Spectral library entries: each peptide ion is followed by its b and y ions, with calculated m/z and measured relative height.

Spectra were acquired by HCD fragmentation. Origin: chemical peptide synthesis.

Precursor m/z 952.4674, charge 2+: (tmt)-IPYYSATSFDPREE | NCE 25
343.254|23.0 "b1+"
530.257|100.0 "y4+"
766.434|1.0 "b4+"
781.344|2.0 "y13++"
1374.678|20.0 "b10+"
1561.681|3.0 "y13+"

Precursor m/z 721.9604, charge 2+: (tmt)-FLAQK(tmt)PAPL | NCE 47
229.155|75.0 "y2+"
300.192|5.0 "y3+"
377.239|100.0 "b1+"
397.245|2.0 "y4+"
490.323|57.0 "b2+"
523.842|17.0 "b5++"
561.360|46.0 "b3+"
572.368|2.0 "b6++"
607.887|1.0 "b7++"
689.418|27.0 "b4+"
754.502|3.0 "y5+"

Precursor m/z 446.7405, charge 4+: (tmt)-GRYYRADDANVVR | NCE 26
175.119|21.0 "y1+"
222.150|7.0 "b2++"
274.187|9.0 "y2+"
309.178|3.0 "b5+++"
371.200|100.0 "b7+++"
373.256|6.0 "y3+"
409.542|81.0 "b8+++"
433.221|4.0 "b9+++"
471.235|16.0 "b10+++"
487.299|6.0 "y4+"
504.258|12.0 "b11+++"
537.281|3.0 "b12+++"
558.336|15.0 "y5+"
671.331|2.0 "y11++"
673.363|13.0 "y6+"
706.349|6.0 "b10++"
755.884|4.0 "b11++"

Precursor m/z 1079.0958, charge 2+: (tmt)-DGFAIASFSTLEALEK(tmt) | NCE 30
345.197|53.0 "b1+"
376.276|89.0 "y1+"
402.219|18.0 "b2+"
505.318|48.0 "y2+"
549.287|53.0 "b3+"
618.402|32.0 "y3+"
620.324|100.0 "b4+"
689.440|54.0 "y4+"
733.408|99.0 "b5+"
804.445|68.0 "b6+"
818.482|28.0 "y5+"
891.477|30.0 "b7+"
931.566|15.0 "y6+"
1032.614|15.0 "y7+"
1038.546|18.0 "b8+"
1119.646|30.0 "y8+"
1125.578|12.0 "b9+"
1226.625|8.0 "b10+"
1266.714|19.0 "y9+"
1339.710|8.0 "b11+"
1353.746|34.0 "y10+"
1424.783|44.0 "y11+"
1468.752|17.0 "b12+"
1537.867|15.0 "y12+"
1539.789|10.0 "b13+"
1608.905|9.0 "y13+"
1652.873|7.0 "b14+"
1755.973|3.0 "y14+"
1781.916|7.0 "b15+"
1812.995|8.0 "y15+"